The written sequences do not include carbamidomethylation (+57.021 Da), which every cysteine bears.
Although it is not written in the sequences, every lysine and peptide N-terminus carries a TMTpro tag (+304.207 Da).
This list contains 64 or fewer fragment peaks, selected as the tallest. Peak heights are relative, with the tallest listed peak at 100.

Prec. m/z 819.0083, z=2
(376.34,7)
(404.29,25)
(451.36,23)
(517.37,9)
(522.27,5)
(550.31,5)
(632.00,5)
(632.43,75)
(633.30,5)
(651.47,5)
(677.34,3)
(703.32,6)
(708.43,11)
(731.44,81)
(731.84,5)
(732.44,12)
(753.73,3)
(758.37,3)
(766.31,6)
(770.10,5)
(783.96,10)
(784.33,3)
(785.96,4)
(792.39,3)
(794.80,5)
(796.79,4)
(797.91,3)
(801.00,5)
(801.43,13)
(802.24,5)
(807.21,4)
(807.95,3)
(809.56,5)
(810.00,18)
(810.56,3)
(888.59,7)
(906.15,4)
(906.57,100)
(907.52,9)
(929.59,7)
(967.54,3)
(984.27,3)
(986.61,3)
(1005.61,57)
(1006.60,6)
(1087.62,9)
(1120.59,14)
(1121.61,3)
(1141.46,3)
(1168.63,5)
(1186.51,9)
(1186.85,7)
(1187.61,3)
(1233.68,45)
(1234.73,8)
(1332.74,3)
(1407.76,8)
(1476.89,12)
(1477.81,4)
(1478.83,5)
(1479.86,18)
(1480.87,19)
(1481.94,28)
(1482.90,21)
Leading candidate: VLDVPTGTVK, probability 99%
Modified residues: only the fixed ones | Chemical formula: C62[13C]14H131N13[15N]4O21 | Theoretical neutral mass: 1636.0057 Da | Precursor error: -2.2 ppm | Bonds covered: 9 of 9 | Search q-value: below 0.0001 | From protein: RNA polymerase sigma-70 factor (KY5_4051, A0A291QBI9) | Residues: 162-171 | Taxon: Streptomyces formicae | Precursor neutral mass: 1636.002 Da | Residues whose order the peaks leave open: none
Marked peaks: y1+ +K 451.36, y2+ +V 550.31, y3+ +T 651.47, y4+ +G 708.43, y5+ +T 809.56, y6+ +P 906.57, y7+ +V 1005.61, y8+ +D 1120.59, y9+ +L 1233.68, b1+ +V 404.29, b2+ +L 517.37, b3+ +D 632.43, b4+ +V 731.44, b6+ +PT 929.59, b7+ +G 986.61, b8+ +T 1087.62, b9+ +V 1186.85, y5-NH3+ 792.39, y6-H2O+ 888.59, b9-H2O+ 1168.63, a1+ 376.34, precursor-H2O++ 810.00, b3+ isotope 633.30, y6+ isotope 907.52, y7+ isotope 1006.60, y8+ isotope 1121.61, y9+ isotope 1234.73

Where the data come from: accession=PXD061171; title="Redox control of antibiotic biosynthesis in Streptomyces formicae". Derived from Streptomyces formicae. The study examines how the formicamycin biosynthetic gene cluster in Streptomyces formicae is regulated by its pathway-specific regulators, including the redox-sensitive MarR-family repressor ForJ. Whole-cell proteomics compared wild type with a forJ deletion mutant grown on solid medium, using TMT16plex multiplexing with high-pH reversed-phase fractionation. Experimental condition: material: whole-cell biomass; medium: SFM agar; time: 5 days growth. For digestion, trypsin was used. Fragmentation was carried out by CID, with Orbitrap Eclipse as the instrument. MS2 resolution: low (0.5 m/z tolerance).